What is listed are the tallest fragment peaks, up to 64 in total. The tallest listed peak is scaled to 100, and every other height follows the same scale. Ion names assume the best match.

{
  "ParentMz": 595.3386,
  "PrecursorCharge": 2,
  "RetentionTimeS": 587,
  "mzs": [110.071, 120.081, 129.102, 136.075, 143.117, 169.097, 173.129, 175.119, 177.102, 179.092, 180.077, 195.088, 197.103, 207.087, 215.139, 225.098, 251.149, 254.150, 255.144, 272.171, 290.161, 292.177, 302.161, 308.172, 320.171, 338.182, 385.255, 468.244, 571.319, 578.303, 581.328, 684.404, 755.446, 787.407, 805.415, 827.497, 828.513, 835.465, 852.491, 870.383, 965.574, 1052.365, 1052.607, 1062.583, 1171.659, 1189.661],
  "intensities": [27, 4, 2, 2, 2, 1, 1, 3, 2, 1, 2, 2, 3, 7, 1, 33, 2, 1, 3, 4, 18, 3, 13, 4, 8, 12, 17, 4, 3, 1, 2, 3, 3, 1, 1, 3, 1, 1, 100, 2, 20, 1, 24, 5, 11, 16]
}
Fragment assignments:
| m/z | ion |
|---|---|
| 852.491 | y8+ |
| 225.098 | b2+ |
| 110.071 | imm(H) |
| 1052.607 | y10+ |
| 965.574 | y9+ |
| 385.255 | y3+ |
| 1189.661 | precursor+ |
| 338.182 | b3+ |
| 320.171 | b3-H2O+ |
| 207.087 | b2-H2O+ |
| 468.244 | internal PALAD |
| 272.171 | y2+ |
| 175.119 | y1+ |
| 197.103 | a2+ |
| 755.446 | y7+ |
| 571.319 | y5+ |
| 684.404 | y6+ |
| 255.144 | y2-NH3+ |
| 581.328 | internal PALADL |
| 835.465 | y8-NH3+ |
| 805.415 | b8+ |
| 169.097 | internal PA |
| 787.407 | b8-H2O+ |
Leading candidate: HSIPALADLPR (confident, 99%)
Formula: C53H88N16O15 | Theoretical neutral mass: 1188.6615 Da | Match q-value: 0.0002 | Observed mass: 1188.663 Da | Residues whose order the peaks leave open: A7-D8

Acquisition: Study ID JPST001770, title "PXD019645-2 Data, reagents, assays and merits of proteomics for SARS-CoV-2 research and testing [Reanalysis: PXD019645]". The proteins were cleaved with trypsin. Spectra from Orbitrap Fusion Lumos.